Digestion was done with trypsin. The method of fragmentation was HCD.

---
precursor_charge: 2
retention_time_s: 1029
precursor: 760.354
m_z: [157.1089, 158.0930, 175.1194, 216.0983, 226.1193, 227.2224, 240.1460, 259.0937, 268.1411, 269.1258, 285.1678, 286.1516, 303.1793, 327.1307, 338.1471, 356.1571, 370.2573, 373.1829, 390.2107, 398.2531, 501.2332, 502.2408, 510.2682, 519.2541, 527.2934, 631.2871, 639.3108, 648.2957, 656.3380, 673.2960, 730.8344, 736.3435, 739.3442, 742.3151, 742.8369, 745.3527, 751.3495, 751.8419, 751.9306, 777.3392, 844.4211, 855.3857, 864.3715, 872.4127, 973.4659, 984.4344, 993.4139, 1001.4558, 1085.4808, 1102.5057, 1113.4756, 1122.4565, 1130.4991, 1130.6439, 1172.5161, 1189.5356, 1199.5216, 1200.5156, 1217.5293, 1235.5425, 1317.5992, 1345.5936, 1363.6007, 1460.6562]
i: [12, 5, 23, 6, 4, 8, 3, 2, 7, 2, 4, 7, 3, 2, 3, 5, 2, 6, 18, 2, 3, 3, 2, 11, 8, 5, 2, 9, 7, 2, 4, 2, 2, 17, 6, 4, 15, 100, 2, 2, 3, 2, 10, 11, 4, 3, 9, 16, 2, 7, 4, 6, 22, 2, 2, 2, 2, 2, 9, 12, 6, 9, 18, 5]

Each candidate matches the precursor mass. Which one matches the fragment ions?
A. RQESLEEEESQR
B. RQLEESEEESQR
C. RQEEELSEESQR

(B)
Series b and y, matched ions: 16 for A, 22 for B and 15 for C.

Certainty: confident
Fragment ions:
  175.1194 y1 +R
  303.1793 y2 +Q
  390.2107 y3 +S
  519.2541 y4 +E
  648.2957 y5 +E
  777.3392 y6 +E
  864.3715 y7 +S
  993.4139 y8 +E
  1122.4565 y9 +E
  1235.5425 y10 +L
  1363.6007 y11 +Q
  285.1678 b2 +RQ
  398.2531 b3 +L
  527.2934 b4 +E
  656.3380 b5 +E
  872.4127 b7 +SE
  1001.4558 b8 +E
  501.2332 b8^2
  1130.4991 b9 +E
  1217.5293 b10 +S
  1345.5936 b11 +Q
  673.2960 b11^2
  157.1089 y1-H2O
  158.0930 y1-NH3
  286.1516 y2-NH3
  373.1829 y3-NH3
  268.1411 b2-NH3
  510.2682 b4-NH3
  639.3108 b5-NH3
  855.3857 b7-NH3
  984.4344 b8-NH3
  1113.4756 b9-NH3
  1199.5216 b10-H2O
  1200.5156 b10-NH3
  370.2573 a3
  844.4211 a7
  973.4659 a8
  1102.5057 a9
  1189.5356 a10
  1317.5992 a11
  751.3495 parent-H2O^2
  751.8419 parent-NH3^2
  216.0983 int SQ
  259.0937 int EE